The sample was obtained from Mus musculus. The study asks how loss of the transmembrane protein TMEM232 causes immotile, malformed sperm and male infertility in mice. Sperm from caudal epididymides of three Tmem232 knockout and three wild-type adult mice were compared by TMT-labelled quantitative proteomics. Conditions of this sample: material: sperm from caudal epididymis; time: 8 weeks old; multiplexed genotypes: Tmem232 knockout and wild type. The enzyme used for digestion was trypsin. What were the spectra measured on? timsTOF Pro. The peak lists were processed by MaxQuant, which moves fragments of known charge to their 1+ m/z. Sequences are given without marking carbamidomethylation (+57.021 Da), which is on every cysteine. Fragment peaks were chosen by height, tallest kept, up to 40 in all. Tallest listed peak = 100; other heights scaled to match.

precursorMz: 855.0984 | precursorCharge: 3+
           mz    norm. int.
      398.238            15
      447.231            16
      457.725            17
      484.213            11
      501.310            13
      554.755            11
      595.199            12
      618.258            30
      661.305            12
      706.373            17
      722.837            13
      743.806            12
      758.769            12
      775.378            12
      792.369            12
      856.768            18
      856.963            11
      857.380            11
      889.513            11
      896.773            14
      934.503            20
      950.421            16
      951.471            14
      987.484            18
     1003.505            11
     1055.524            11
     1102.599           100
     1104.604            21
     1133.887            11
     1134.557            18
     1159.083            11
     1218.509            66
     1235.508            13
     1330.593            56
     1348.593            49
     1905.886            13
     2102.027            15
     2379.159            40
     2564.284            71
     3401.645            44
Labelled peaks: 934.503 y8, 1102.599 y10 +PA, 1235.508 b10, 618.258 b10(2+), 1348.593 b11 +L, 1330.593 b11-H2O, 722.837 b12-NH3(2+)
Match: GKHCNTWSYTLIPATKPGQFTR
Probability: 60%
Also possible: n/a
Neutral mass: 2562.273 Da